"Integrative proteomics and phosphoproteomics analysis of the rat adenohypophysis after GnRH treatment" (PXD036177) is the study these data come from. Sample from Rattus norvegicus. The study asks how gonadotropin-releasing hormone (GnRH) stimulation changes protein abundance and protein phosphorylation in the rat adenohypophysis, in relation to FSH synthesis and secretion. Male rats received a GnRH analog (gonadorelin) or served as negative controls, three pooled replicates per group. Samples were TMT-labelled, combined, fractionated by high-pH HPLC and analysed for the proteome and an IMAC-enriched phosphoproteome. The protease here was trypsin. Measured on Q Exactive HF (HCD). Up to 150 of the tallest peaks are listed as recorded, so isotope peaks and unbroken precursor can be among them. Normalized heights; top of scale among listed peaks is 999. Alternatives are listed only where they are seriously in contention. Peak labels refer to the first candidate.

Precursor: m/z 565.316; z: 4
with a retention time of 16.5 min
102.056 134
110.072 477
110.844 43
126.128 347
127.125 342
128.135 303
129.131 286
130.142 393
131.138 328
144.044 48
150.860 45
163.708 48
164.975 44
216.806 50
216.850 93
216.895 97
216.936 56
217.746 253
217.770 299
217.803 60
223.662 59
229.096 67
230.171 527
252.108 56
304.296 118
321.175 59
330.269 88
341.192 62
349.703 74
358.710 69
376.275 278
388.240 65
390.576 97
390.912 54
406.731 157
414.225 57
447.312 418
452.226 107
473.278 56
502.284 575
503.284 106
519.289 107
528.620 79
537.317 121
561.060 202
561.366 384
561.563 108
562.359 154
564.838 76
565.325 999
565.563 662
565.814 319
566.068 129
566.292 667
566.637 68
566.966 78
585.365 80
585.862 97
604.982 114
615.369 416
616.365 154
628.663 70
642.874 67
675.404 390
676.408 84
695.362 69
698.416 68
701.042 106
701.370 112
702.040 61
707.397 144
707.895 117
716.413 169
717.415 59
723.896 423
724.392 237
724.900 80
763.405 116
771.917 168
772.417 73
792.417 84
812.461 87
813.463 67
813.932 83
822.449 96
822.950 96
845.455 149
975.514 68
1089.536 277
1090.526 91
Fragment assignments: {"376.28": "y1", "447.31": "y2", "561.37": "y3", "675.40": "y4", "812.46": "y5", "406.73": "y5^2+", "585.37": "y6^2+", "390.58": "y6^3+", "642.87": "y7^2+", "707.40": "y8^2+", "771.92": "y9^2+", "822.45": "y10^2+", "388.24": "b2", "502.28": "b3", "615.37": "b4", "716.41": "b5", "845.46": "b6", "1089.54": "b8", "723.90": "b9^2+", "792.42": "b10^2+", "528.62": "b10^3+", "763.41": "y9-17^2+", "813.93": "y10-17^2+", "698.42": "b5-18", "561.06": "parent-17^4+", "229.10": "internal-NN", "252.11": "internal-HN", "724.39": "internal-DK[+229.1629]HN", "102.06": "immonium E", "110.07": "immonium H", "230.17": "tag ion", "126.13": "reporter", "127.13": "reporter", "128.14": "reporter", "129.13": "reporter", "130.14": "reporter", "131.14": "reporter", "390.91": "y6^3+ M+1", "503.28": "b3 M+1", "585.86": "y6^2+ M+1", "676.41": "y4 M+1", "707.90": "y8^2+ M+1", "717.42": "b5 M+1", "772.42": "y9^2+ M+1", "813.46": "y5 M+1", "822.95": "y10^2+ M+1"}
ID: [+229.1629]-TGNLTEEDK[+229.1629]HNNAK[+229.1629] (confidence 0.99)
PTMs: a TMT 6/10/11-plex tag on the N-terminus, a TMT 6/10/11-plex tag on K9 and a TMT 6/10/11-plex tag on K14 | Calculated mass: 2257.2271 Da | Explained intensity: 60% | Cleavages seen: 12 of 13 | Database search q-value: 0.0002 | Protein match: Plastin-3 (Pls3, Q63598) | Taxon: Rattus norvegicus | Observed mass: 2257.235 Da